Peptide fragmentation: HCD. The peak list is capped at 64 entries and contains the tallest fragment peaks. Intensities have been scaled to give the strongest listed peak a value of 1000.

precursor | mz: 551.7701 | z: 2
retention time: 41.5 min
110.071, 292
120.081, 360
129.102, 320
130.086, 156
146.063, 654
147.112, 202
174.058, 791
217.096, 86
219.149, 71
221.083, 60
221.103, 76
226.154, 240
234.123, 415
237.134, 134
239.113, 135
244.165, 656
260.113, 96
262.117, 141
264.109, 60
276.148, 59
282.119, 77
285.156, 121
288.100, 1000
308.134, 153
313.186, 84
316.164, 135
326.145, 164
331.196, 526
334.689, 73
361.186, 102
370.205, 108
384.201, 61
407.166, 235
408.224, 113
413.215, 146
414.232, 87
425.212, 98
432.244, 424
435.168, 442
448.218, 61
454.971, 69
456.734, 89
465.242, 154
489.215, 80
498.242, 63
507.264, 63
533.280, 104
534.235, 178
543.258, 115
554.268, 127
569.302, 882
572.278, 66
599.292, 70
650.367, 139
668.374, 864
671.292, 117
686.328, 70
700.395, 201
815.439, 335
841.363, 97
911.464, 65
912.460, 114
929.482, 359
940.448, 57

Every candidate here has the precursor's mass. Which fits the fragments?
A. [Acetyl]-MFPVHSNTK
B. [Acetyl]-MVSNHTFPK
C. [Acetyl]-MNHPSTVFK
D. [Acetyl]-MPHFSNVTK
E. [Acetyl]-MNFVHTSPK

E.

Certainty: 0.99
Peak annotations: b2 at 288.100 | y5 at 569.302 | y6 at 668.374 | b1 at 174.058 | y2 at 244.165 | a1 at 146.063 | y3 at 331.196 | b3 at 435.168 | y4 at 432.244 | NF-28 internal at 234.123 | Imm-F at 120.081 | y8 at 929.482 | y7 at 815.439 | y1-18 at 129.102 | Imm-H at 110.071 | y2-18 at 226.154 | y1 at 147.112 | b4 at 534.235 | HTS internal at 326.145 | y1-17 at 130.086 | y8(2+) at 465.242 | HTS-18 internal at 308.134 | NF internal at 262.117 | HT internal at 239.113 | VH internal at 237.134 | y5(2+) at 285.156 | b5 at 671.292 | prec-17(2+) at 543.258 | y8-17 at 912.460 | y7(2+) at 408.224 | NFV internal at 361.186 | VHTS internal at 425.212 | b7-18 at 841.363 | y8-17(2+) at 456.734 | y4-18 at 414.232 | y3-18 at 313.186 | HT-18 internal at 221.103 | y6(2+) at 334.689 | y8-18 at 911.464 | NFVH internal at 498.242 | FVH internal at 384.201 | y5-18(2+) at 276.148